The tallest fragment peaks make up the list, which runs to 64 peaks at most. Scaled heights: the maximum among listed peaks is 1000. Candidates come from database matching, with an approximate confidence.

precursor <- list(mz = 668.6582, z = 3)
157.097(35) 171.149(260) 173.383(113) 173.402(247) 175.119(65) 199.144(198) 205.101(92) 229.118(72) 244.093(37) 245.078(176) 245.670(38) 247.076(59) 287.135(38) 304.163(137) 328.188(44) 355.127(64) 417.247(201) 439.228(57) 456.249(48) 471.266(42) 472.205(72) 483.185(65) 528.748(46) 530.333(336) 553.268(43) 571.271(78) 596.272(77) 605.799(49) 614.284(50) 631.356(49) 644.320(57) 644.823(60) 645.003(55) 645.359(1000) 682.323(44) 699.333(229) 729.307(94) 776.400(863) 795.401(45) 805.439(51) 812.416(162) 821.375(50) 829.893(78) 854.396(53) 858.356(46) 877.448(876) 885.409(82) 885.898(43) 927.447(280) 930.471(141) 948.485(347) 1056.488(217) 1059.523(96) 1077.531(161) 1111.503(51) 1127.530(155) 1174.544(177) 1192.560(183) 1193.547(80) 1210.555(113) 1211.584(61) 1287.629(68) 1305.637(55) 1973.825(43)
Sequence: VVEQDQLDEATMDLLER
Certainty: confident
Also possible: n/a
Mods: none
Molecular formula: C83H138N22O33S
Precursor error: +0.5 ppm
Backbone bonds with an ion: 15 of 16
Species: Ferrimicrobium acidiphilum
Residues the ladder does not order: none
Fragment ions:
  171.149 a2
  175.119 y1
  199.144 b2
  229.118 internal-VE
  244.093 internal-QD
  245.078 internal-DE
  247.076 internal-MD
  287.135 y2-NH3
  304.163 y2
  328.188 b3
  417.247 y3
  439.228 y7 2+
  456.249 b4
  472.205 internal-VEQD
  530.333 y4
  553.268 b5-H2O
  571.271 b5
  644.320 y11-H2O 2+
  644.823 y11-H2O 2+ iso1
  645.359 y5
  699.333 b6
  776.400 y6
  795.401 b7-NH3
  812.416 b7
  829.893 y14-H2O 2+
  877.448 y7
  927.447 b8
  930.471 y8-H2O
  948.485 y8
  1056.488 b9
  1059.523 y9-H2O
  1077.531 y9
  1127.530 b10
  1174.544 y10-H2O
  1192.560 y10
  1210.555 b11-H2O
  1287.629 y11-H2O
  1305.637 y11

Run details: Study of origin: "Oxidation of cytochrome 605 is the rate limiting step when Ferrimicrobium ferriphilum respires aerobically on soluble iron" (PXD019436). Organism(s): Ferrimicrobium acidiphilum DSM 19497. Cells lysed in 1% SDS with sonication, reduced with TCEP, alkylated with iodoacetamide, chloroform-methanol precipitated, trypsin digested, SepPak cleaned, basic reverse phase fractionated into 12 fractions; nano C18 LC on Orbitrap Fusion, DDA HCD. Enzyme used for proteolysis: trypsin. Setup: Orbitrap Fusion, HCD.